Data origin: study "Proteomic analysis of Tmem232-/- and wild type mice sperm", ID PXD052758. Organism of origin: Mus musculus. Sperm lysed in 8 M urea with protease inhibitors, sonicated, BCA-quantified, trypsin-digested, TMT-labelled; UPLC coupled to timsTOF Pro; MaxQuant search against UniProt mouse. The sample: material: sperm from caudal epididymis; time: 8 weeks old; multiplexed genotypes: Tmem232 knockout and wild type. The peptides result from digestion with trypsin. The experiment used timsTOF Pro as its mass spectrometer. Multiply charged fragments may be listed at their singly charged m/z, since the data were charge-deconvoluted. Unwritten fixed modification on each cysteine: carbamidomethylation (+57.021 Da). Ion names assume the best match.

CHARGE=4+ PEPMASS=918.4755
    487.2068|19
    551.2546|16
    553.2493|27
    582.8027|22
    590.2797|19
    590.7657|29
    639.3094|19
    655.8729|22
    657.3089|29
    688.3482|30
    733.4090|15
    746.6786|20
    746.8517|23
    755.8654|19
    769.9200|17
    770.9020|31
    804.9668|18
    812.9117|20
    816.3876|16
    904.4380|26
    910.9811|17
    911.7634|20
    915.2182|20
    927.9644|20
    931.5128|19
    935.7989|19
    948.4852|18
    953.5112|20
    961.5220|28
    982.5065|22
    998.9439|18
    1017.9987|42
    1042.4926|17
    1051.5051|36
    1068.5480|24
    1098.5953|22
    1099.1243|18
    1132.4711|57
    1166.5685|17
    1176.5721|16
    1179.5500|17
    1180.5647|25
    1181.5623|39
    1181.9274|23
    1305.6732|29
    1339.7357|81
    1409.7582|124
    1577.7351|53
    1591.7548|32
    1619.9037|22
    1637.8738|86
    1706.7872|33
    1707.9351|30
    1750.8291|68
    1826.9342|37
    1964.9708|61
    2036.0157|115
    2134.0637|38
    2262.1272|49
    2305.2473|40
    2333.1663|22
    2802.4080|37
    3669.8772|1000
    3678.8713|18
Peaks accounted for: 1409.7582 [b13]; 2262.1272 [y22]; 1017.9987 [y20(2+)]; 2134.0637 [y21]; 1591.7548 [y15]; 1707.9351 [b16]; 1305.6732 [b25(2+)]; 961.5220 [b18(2+)]; 2333.1663 [y23]; 948.4852 [y9]; 1176.5721 [y11]; 551.2546 [y5]
Match: KQSKPVTTPEEIAQVATISAN[Deamidated]GDKDIGNIISDAMK 0.80
Observed mass: 3669.873 Da